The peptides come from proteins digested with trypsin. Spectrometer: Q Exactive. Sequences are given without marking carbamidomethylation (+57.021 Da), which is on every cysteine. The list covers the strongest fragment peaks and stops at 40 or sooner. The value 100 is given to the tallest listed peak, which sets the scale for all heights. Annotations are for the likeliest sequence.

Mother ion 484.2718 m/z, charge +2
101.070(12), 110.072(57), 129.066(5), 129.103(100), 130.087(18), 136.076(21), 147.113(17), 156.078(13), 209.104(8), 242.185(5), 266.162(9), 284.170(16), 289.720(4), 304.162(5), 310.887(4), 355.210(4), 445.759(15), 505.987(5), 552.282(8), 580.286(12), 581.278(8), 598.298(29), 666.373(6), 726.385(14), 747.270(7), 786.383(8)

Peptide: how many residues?
The peptide is 9 residues long.

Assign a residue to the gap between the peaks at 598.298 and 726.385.
The gap amounts to 128.087; the matching residue is lysine (K) at residue mass 128.095.

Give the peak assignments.
  147.113 y1 +K
  284.170 y2 +H
  355.210 y3 +A
  598.298 y5 +NE
  726.385 y6 +K
  129.066 b2 +GA
  129.103 y1-H2O
  130.087 y1-NH3
  266.162 y2-H2O
  580.286 y5-H2O
  581.278 y5-NH3
  101.070 a2
  209.104 int. AH
  242.185 int. LK
  110.072 immonium H

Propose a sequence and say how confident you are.
  GALKNEAHK [high]

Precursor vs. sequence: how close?
Calculated m/z: 484.2696; error: +4.5 ppm.